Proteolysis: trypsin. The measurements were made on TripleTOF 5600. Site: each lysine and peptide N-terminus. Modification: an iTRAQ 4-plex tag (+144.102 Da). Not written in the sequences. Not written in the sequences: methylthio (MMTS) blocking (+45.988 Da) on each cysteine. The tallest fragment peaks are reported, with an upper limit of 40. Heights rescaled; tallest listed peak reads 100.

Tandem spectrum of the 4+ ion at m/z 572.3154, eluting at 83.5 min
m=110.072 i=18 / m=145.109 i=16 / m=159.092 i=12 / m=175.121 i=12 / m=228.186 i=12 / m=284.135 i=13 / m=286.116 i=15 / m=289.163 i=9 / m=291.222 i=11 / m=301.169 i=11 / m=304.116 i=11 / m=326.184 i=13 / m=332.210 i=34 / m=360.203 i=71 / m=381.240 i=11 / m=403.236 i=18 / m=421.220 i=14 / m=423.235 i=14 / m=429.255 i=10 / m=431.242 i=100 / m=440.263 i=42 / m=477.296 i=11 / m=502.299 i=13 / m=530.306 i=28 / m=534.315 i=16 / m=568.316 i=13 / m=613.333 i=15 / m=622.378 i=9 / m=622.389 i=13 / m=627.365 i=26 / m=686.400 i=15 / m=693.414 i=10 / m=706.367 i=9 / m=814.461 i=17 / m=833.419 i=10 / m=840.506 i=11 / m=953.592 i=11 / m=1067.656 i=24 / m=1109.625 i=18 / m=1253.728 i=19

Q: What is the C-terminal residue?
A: Arginine (R)

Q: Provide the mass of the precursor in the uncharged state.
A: Computed: 2285.232 Da. Method: (m/z − 1.00728) × 4.

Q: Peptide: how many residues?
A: Residues: 19.

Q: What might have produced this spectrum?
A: SGAAVTSDTVWNLKQPPAR (firm)

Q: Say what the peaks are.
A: intact tag 145.109 | imm(W) 159.092 | y1 175.121 | b2 289.163 | internal TSD 304.116 | y3-17 326.184 | a3 332.210 | b3 360.203 | y4-17 423.235 | b4 431.242 | y4 440.263 | y7(2+) 477.296 | b5 530.306 | y8(2+) 534.315 | y5 568.316 | b6-18 613.333 | y9(2+) 627.365 | b8 833.419 | y6 840.506 | y7 953.592 | y8 1067.656 | y9 1253.728

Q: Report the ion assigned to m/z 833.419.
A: It is b8 at m/z 833.419: the first 8 residues (SGAAVTSD), charge 1+.

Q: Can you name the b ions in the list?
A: b2, b3, b4, b5 and b8.

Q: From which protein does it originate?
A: Dihydrolipoamide acetyltransferase component of pyruvate dehydrogenase complex (DN052_11580, A0A2W1K2N6), residues 669 to 687 (shared; other genes: 1).

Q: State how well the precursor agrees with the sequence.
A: The theoretical value, m/z 572.3166, yields a relative error of -2.0 ppm.